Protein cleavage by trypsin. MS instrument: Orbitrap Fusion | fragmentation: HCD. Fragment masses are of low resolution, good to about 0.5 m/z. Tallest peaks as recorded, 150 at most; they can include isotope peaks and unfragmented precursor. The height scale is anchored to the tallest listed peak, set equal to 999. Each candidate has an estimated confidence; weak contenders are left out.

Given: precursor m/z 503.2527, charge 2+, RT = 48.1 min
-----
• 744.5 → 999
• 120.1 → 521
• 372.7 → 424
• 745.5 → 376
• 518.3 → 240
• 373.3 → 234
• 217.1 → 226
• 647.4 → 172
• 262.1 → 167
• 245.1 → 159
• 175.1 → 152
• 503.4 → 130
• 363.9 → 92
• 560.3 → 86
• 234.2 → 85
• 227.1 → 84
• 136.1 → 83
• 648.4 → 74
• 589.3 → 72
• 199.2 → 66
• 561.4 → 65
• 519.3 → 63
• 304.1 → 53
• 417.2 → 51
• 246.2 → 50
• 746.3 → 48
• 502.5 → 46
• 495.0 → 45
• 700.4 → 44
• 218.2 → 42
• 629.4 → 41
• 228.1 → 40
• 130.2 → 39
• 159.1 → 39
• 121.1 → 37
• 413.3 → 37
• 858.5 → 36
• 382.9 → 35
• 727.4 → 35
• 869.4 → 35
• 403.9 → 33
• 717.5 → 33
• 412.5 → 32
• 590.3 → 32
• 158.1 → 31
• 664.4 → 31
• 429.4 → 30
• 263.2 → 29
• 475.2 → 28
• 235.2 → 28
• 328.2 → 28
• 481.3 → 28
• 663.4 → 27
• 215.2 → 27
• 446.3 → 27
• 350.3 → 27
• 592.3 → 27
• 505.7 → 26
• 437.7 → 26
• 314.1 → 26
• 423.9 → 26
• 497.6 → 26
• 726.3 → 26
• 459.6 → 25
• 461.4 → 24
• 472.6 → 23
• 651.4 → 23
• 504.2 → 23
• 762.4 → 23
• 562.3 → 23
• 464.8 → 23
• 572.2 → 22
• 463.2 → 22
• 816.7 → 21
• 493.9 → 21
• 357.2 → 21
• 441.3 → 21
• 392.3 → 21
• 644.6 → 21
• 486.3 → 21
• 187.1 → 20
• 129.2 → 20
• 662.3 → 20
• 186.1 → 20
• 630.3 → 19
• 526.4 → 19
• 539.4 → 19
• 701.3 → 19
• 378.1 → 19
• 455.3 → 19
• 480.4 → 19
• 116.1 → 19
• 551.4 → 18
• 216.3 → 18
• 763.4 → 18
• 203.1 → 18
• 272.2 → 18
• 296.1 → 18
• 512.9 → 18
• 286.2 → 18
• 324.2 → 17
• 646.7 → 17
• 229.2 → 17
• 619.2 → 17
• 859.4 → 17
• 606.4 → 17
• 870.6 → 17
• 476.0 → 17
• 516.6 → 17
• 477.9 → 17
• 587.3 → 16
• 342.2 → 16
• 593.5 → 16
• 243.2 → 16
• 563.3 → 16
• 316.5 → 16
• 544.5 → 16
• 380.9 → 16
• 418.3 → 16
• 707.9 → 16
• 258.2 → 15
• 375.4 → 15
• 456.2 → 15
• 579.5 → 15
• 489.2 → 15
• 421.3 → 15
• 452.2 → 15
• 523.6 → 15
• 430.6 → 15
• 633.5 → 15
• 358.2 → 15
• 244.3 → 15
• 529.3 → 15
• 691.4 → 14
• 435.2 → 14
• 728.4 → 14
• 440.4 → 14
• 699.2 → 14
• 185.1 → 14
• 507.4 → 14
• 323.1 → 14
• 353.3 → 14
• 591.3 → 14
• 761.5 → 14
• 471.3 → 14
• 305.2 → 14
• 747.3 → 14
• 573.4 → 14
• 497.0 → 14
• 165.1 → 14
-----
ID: FNPETLER
Certainty: secure
Calculated mass: 1004.4927 Da
Bonds covered: 7 of 7
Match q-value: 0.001
Observed mass: 1004.491 Da
Order taken from the database: none
Fragment ions: 158.1 = y1-NH3, 175.1 = y1, 234.2 = a2, 245.1 = b2-NH3, 262.1 = b2, 304.1 = y2, 363.9 = y6-H2O 2+, 372.7 = y6 2+, 417.2 = y3, 418.3 = y3 isotope, 518.3 = y4, 519.3 = y4 isotope, 572.2 = b5-NH3, 589.3 = b5, 590.3 = b5 isotope, 629.4 = y5-H2O, 647.4 = y5, 648.4 = y5 isotope, 727.4 = y6-NH3, 728.4 = y6-NH3 isotope, 744.5 = y6, 745.5 = y6 isotope, 858.5 = y7, 859.4 = y7 isotope